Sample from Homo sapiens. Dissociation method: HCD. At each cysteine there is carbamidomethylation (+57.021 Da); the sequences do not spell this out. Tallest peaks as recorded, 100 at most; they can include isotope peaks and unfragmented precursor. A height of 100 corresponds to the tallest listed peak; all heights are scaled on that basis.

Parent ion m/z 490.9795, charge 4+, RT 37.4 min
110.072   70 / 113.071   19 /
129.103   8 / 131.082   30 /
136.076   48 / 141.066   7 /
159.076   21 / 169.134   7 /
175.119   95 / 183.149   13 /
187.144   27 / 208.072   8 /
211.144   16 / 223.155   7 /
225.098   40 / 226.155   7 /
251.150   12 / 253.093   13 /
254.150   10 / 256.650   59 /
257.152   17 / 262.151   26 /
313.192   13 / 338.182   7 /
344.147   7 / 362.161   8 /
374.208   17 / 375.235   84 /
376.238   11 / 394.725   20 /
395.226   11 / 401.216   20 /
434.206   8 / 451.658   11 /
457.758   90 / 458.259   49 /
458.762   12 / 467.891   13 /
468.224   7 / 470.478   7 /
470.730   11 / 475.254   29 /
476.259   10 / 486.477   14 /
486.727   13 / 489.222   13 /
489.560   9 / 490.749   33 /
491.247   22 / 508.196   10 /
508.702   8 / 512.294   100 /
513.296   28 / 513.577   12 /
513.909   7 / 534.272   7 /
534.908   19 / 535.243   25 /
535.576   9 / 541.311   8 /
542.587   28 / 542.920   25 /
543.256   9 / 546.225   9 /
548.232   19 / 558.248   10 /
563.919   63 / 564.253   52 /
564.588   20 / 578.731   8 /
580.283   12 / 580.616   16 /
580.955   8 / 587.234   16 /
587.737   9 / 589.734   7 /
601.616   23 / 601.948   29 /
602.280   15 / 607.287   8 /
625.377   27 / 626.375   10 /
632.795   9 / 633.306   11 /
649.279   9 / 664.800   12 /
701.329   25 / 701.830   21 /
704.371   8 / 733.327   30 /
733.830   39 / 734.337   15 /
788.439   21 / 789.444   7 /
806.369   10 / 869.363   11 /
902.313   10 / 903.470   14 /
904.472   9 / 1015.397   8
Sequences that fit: {"GTISHHDM[Oxidation]YDYLHLSR": "very high"}
Elemental formula: C85H125N25O27S; Precursor error: -0.4 ppm; Backbone bonds with an ion: 13 of 15; Protein's organism: Homo sapiens; Observed mass: 1959.889 Da
Labelled peaks:
| m/z | ion |
|---|---|
| 110.072 | H immonium |
| 131.082 | a2 |
| 136.076 | Y immonium |
| 141.066 | b2-H2O |
| 159.076 | b2 |
| 175.119 | y1 |
| 223.155 | int(LH-CO) |
| 225.098 | int(SH) |
| 251.150 | int(LH) |
| 253.093 | int(HD) |
| 254.150 | b3-H2O |
| 256.650 | y4 2+ |
| 257.152 | y4 2+ isotope |
| 262.151 | y2 |
| 313.192 | y5 2+ |
| 338.182 | int(ISH) |
| 375.235 | y3 |
| 376.238 | y3 isotope |
| 394.725 | y6 2+ |
| 395.226 | y6 2+ isotope |
| 486.477 | parent-H2O 4+ |
| 486.727 | parent-NH3 4+ |
| 489.222 | y11 3+ |
| 489.560 | y11 3+ isotope |
| 512.294 | y4 |
| 513.296 | y4 isotope |
| 534.908 | y12 3+ |
| 535.243 | y12 3+ isotope |
| 535.576 | y12 3+ 2nd isotope |
| 563.919 | y13 3+ |
| 564.253 | y13 3+ isotope |
| 564.588 | y13 3+ 2nd isotope |
| 587.234 | b10 2+ |
| 587.737 | b10 2+ isotope |
| 601.616 | y14 3+ |
| 601.948 | y14 3+ isotope |
| 602.280 | y14 3+ 2nd isotope |
| 607.287 | y9 2+ |
| 625.377 | y5 |
| 626.375 | y5 isotope |
| 633.306 | b6 |
| 664.800 | y10 2+ |
| 701.329 | y11-CH4SO 2+ |
| 701.830 | y11-CH4SO 2+ isotope |
| 733.327 | y11 2+ |
| 733.830 | y11 2+ isotope |
| 734.337 | y11 2+ 2nd isotope |
| 788.439 | y6 |
| 789.444 | y6 isotope |
| 903.470 | y7 |
| 904.472 | y7 isotope |